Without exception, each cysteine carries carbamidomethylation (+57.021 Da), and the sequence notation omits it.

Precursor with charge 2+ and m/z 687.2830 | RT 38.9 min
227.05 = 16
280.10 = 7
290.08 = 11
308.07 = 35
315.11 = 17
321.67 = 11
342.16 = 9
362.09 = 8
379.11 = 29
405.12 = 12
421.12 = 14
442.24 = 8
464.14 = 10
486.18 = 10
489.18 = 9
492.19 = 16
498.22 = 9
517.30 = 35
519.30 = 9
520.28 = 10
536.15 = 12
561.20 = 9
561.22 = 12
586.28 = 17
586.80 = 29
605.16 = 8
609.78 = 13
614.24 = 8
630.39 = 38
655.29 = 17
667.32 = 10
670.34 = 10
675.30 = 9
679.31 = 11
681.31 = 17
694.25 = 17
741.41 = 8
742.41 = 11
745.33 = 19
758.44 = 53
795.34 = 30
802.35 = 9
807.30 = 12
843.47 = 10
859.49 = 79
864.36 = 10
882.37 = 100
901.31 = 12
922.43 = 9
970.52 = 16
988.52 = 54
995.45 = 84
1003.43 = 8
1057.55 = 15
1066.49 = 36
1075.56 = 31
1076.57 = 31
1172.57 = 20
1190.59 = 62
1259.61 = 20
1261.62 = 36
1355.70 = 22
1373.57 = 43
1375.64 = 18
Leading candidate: CM[Oxidation]ALSDCEMLK, 0.99
Calculated monoisotopic mass: 1372.5495 Da; Matched intensity: 32%; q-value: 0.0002; Protein: CD59 glycoprotein-like (ly97.3, A0A8D0D283); Observed mass: 1372.551 Da; Residues whose order the peaks leave open: C1-M2, E8-K11
What each peak is:
  308.07 b2
  315.11 b3-CH4SO
  379.11 b3
  421.12 internal-CEM
  492.19 b4
  520.28 y4
  536.15 internal-DCEM
  561.22 b5-H2O
  655.29 p-CH4SO++
  694.25 b6
  795.34 y6
  864.36 y7-H2O
  882.37 y7
  995.45 y8
  1066.49 y9
Probable second peptide in the scan: LADSETQIQELK (2+), giving y4 517.30, y5 630.39, b7 745.33, y6 758.44, y7 859.49, y9 1075.56, y10 1190.59, y11 1261.62

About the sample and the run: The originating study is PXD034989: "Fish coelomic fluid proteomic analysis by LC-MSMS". Enzymatic digestion was performed using trypsin. Acquired on timsTOF Pro.